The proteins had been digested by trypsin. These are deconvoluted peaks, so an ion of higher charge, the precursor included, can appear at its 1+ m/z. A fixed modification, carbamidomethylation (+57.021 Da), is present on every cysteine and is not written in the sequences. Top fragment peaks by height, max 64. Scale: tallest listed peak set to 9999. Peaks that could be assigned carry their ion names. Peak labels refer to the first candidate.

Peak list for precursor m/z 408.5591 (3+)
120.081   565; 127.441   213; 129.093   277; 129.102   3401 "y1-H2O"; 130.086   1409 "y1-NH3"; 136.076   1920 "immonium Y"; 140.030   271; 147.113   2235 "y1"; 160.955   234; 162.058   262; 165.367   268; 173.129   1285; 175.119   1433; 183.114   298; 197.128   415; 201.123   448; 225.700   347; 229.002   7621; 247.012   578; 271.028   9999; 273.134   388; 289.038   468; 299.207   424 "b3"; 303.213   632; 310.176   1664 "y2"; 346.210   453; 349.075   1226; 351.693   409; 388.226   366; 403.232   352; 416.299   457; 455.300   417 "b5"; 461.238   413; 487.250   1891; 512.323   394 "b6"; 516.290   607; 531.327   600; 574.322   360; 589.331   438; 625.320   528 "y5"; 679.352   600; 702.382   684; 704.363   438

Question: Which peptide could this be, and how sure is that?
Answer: KLGVGGSSEVYK
Estimated confidence: confident